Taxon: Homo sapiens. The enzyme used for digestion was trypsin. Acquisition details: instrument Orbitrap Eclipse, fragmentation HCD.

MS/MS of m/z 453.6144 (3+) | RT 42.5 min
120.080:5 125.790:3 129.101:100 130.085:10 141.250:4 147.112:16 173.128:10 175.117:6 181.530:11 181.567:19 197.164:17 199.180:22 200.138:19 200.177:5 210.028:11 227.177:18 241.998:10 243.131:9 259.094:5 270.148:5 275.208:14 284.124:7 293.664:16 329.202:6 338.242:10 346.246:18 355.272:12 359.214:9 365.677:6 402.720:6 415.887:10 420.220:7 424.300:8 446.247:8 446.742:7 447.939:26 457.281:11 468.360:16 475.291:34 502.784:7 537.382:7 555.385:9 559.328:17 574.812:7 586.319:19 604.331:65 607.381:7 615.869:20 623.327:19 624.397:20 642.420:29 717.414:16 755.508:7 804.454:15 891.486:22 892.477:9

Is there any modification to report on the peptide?
Modifications to report: none.

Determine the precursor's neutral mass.
The calculation (m/z − 1.00728) × 3 returns 1357.821 Da.

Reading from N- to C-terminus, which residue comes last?
K = lysine.

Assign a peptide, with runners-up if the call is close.
KLIVTSATLDAVK - 0.99

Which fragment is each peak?
147.11,y1 +K
717.41,y7
359.21,y7++
804.45,y8 +S
402.72,y8++
502.78,y10++ +VT
559.33,y11++ +I
615.87,y12++ +L
355.27,b3 +KLI
555.39,b5 +VT
642.42,b6 +S
129.10,y1-H2O
130.09,y1-NH3
338.24,b3-NH3
537.38,b5-H2O
624.40,b6-H2O
447.94,precursor-NH3+++

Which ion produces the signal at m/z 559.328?
The ion y11++ accounts for m/z 559.328: the last 11 residues (IVTSATLDAVK), charge 2+.

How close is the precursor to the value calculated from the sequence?
The m/z calculates to 453.6133, so the error is +2.4 ppm.

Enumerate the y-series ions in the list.
y1, y7, y8, y10, y11 and y12.

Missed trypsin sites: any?
The peptide has 1, after K1.